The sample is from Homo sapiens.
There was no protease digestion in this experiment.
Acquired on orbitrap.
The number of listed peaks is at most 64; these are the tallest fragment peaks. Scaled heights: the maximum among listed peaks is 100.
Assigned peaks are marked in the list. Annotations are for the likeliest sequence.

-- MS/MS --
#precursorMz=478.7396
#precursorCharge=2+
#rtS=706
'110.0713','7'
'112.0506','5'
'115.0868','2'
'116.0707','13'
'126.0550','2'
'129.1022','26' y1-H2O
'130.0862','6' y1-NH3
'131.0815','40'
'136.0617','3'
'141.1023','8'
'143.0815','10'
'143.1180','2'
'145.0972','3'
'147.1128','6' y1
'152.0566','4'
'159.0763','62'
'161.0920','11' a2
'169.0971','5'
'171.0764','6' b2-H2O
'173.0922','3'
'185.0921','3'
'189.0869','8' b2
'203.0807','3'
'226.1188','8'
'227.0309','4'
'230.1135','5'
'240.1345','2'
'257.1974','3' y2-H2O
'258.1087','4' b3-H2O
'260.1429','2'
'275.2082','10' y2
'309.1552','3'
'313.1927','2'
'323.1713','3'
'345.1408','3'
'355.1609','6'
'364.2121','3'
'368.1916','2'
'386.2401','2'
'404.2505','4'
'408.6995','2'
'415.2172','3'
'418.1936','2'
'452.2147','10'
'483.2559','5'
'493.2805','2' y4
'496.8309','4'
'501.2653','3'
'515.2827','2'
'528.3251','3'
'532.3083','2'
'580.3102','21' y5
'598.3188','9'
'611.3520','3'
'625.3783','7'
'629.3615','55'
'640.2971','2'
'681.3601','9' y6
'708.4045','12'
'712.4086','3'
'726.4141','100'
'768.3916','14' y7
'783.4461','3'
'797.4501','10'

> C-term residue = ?
K, lysine.

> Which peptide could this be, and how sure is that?
* STSTSSMKK (confidence 99%)
Likely co-fragmented peptide: SAAPPQEKK/2 at m/z 478.26, with 159.0763 b2 | 230.1135 b3 | 404.2505 y3 | 532.3083 y4 | 629.3615 y5 | 726.4141 y6 | 797.4501 y7